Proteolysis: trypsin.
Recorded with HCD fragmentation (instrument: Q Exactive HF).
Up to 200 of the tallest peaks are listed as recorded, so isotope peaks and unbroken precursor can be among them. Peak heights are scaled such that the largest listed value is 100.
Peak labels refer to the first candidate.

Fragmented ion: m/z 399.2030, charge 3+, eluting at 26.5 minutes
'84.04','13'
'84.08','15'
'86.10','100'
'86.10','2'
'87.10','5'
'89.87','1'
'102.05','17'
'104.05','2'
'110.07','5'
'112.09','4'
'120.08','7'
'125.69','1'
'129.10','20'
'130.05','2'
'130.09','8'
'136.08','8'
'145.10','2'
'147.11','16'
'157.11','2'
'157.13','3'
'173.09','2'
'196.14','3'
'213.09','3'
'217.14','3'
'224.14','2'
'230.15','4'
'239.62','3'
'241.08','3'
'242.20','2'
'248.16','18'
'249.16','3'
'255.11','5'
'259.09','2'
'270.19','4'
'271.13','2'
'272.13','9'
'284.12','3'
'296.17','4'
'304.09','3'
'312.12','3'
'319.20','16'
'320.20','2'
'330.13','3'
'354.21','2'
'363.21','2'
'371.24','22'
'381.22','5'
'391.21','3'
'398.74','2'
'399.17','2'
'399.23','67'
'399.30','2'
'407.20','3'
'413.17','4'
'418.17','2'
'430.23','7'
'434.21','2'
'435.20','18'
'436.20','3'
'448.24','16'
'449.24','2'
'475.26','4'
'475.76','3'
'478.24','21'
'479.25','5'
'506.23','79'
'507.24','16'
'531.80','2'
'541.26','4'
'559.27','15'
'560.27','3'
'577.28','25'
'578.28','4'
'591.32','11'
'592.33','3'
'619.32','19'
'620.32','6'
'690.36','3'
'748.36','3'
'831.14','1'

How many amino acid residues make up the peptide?
The peptide is 10 residues long.

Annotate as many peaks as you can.
147.11 = y1, 248.16 = y2, 319.20 = y3, 448.24 = y4, 577.28 = y5, 690.36 = y6, 272.13 = b2, 435.20 = b3, 506.23 = b4, 619.32 = b5, 748.36 = b6, 129.10 = y1-H2O, 130.09 = y1-NH3, 230.15 = y2-H2O, 430.23 = y4-H2O, 559.27 = y5-H2O, 255.11 = b2-NH3, 418.17 = b3-NH3, 407.20 = a3, 478.24 = a4, 591.32 = a5, 145.10 = int AT-CO, 173.09 = int AT, 241.08 = int EE-H2O, 259.09 = int EE, 312.12 = int EEA-H2O, 330.13 = int EEA, 391.21 = int RYA, 84.04 = imm(E-H2O), 84.08 = imm(K-NH3), 86.10 = imm(L/I), 102.05 = imm(E), 112.09 = imm(R-NH3), 136.08 = imm(Y), 87.10 = imm(L/I) isotope, 249.16 = y2 isotope, 320.20 = y3 isotope, 449.24 = y4 isotope, 479.25 = a4 isotope, 507.24 = b4 isotope, 560.27 = y5-H2O isotope, 578.28 = y5 isotope, 592.33 = a5 isotope

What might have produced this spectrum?
- DRYAIEEATK, 99%